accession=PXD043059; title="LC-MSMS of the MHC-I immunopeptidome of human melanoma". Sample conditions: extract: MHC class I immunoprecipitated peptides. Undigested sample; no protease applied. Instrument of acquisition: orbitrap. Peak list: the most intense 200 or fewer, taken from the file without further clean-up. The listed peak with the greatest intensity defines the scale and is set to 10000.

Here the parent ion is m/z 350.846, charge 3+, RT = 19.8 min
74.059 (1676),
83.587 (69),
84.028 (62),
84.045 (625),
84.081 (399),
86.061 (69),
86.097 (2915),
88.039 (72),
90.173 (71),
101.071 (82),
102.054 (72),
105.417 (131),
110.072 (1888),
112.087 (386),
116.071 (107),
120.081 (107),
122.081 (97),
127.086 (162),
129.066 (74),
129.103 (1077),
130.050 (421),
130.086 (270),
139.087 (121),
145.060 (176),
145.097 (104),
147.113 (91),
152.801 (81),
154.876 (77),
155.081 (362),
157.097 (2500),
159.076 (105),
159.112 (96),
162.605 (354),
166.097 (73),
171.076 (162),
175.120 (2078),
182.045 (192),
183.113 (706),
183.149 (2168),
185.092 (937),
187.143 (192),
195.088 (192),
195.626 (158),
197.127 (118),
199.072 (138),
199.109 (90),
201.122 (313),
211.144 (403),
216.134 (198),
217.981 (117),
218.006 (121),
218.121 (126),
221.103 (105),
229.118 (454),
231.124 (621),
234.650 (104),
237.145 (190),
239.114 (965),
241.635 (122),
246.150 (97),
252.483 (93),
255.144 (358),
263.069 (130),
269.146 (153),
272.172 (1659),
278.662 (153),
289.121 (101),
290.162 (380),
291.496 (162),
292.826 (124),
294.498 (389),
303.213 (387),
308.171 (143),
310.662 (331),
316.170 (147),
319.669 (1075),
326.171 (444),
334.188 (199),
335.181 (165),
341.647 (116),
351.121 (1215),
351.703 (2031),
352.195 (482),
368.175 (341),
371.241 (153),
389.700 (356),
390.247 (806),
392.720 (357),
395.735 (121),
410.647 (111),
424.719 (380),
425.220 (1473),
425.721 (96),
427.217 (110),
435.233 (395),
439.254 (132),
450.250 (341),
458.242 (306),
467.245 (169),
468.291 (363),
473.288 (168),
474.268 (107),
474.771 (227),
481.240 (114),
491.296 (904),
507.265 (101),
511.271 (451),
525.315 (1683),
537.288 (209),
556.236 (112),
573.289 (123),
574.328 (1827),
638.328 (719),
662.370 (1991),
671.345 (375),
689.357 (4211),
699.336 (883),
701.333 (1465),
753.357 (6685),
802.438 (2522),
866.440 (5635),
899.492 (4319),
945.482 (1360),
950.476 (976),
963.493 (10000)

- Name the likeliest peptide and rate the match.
  SPIDM(ox)TSKR (99%)

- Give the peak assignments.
  963.49: y8
753.36: y6
866.44: y7
899.49: y8-CH4SO
689.36: y6-CH4SO
86.10: Imm-L/I
802.44: y7-CH4SO
157.10: a2
183.15: int. PI-CO
175.12: y1
574.33: y5-CH4SO
945.48: y8-H2O
319.67: y5++
185.09: b2
491.30: y4
390.25: y3
638.33: y5
229.12: int. ID
326.17: int. PID
211.14: int. PI
84.08: Imm-K-NH3
303.21: y2
112.09: Imm-R-NH3
424.72: y7-H2O++
368.18: y6-H2O++
310.66: y5-H2O++
201.12: int. ID-CO
216.13: int. SK
237.15: y4-H2O++
473.29: y4-H2O
195.63: y3++
263.07: int. DM(ox)
474.27: y4-NH3
246.15: y4++
88.04: Imm-D

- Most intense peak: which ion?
  mz=963.493; ion=y8; description=the last 8 residues (PIDMTSKR), charge 1+

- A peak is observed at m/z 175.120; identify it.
  m/z 175.120 is labelled y1, which refers to the last residue (R), charge 1+.

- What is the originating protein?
  Nuclear factor interleukin-3-regulated protein (NFIL3, Q16649), residues 353 to 361.

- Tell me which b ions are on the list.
  b2.